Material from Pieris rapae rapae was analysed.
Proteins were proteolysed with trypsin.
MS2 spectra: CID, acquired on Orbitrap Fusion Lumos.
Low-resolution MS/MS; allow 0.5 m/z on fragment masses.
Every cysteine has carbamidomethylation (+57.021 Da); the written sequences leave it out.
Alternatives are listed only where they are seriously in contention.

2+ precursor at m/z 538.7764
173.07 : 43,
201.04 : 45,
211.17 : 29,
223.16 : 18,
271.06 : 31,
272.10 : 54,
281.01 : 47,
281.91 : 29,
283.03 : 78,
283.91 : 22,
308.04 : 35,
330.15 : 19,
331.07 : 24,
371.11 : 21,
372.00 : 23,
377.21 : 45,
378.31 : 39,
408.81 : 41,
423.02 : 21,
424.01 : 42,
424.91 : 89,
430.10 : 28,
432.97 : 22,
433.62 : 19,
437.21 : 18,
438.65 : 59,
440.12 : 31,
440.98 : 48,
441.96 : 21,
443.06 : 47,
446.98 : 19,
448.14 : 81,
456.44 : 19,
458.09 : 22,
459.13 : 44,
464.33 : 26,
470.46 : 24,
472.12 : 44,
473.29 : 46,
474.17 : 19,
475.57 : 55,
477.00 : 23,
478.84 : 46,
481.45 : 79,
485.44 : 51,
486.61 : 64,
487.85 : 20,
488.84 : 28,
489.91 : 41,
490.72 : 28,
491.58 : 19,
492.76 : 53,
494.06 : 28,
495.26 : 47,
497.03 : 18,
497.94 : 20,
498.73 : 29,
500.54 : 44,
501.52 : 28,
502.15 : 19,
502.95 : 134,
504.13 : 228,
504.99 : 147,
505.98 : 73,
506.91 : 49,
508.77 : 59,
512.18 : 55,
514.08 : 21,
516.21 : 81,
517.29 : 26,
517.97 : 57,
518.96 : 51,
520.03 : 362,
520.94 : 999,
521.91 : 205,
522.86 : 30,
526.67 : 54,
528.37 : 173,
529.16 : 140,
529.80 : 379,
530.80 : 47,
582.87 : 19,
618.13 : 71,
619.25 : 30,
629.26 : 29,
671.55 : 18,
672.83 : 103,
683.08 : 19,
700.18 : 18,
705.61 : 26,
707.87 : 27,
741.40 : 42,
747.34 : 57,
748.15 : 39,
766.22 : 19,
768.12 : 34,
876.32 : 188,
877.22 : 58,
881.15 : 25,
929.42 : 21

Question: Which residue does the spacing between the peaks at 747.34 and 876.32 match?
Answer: The interval measures 128.98 and matches glutamate (E), residue mass 129.04.

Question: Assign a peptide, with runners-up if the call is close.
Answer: SLEEGIATEK
Confidence in the match: very high, 99%

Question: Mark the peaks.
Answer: 173.07 = a2 | 201.04 = b2 | 377.21 = y3 | 448.14 = y4 | 459.13 = b4 | 516.21 = b5 | 517.29 = b5 iso1 | 529.80 = precursor-H2O++ | 629.26 = b6 | 747.34 = y7 | 876.32 = y8 | 877.22 = y8 iso1

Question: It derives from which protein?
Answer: ATP synthase subunit b (A0A220K8M5), residues 139 to 148 (other genes whose proteins hold it: 1).

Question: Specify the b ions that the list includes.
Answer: b2, b4, b5 and b6.

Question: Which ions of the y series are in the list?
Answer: y3, y4, y7 and y8.

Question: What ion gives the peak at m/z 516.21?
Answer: m/z 516.21 is due to b5, that is, the first 5 residues (SLEEG), charge 1+.